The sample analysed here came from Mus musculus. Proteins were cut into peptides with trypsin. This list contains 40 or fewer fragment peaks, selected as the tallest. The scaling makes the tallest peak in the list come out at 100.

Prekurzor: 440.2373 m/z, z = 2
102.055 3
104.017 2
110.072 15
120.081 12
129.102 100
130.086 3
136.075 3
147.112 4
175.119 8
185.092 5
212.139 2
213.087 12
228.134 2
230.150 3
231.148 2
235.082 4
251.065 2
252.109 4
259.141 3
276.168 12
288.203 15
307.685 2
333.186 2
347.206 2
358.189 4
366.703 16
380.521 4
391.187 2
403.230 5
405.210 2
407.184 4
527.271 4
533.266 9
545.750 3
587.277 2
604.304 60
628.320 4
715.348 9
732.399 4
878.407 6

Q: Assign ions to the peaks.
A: 102.06 Imm-E, 120.08 Imm-F, 175.12 y1, 259.14 b2-NH3, 276.17 b2, 347.21 b3, 358.19 y6-NH3 2+, 366.70 y6 2+, 405.21 y3, 533.27 y4, 587.28 b5-NH3, 604.30 b5, 732.40 y6

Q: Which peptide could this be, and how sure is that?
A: FKAQETR
ID confidence: 99%
Runners-up: none close

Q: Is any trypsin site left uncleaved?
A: Uncut after K2; total 1.

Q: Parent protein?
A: CDGSH iron-sulfur domain-containing protein 3, mitochondrial (Cisd3, B1AR13), residues 97 to 103.